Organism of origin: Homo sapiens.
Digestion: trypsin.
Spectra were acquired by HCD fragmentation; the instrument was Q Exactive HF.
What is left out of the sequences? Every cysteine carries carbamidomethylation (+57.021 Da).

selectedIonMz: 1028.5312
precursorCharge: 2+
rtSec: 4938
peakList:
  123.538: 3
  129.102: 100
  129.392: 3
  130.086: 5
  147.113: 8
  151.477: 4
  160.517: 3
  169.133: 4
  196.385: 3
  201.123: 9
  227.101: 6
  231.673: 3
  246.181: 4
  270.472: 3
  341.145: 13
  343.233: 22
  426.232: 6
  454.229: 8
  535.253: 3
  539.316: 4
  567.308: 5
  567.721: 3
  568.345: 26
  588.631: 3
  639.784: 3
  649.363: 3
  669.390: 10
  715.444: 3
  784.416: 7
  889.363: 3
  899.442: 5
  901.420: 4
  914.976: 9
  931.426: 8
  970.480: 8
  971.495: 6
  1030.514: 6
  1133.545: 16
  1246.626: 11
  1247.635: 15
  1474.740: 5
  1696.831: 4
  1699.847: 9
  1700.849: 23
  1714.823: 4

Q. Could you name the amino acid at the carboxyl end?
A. K, lysine.

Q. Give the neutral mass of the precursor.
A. First m/z − 1.00728, then × 2: 2055.048 Da.

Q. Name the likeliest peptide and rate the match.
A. DLKPENILYADDTPGAPVK
Posterior probability: 99%

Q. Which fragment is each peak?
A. 129.102 y1-H2O | 130.086 y1-NH3 | 147.113 y1 | 201.123 a2 | 246.181 y2 | 341.145 int. PEN | 343.233 y3 | 454.229 int. PENI | 567.308 int. PENIL | 568.345 y6 | 669.390 y7 | 784.416 y8 | 899.442 y9 | 970.480 y10 | 1133.545 y11 | 1246.626 y12 | 1247.635 y12 isotope | 1699.847 y16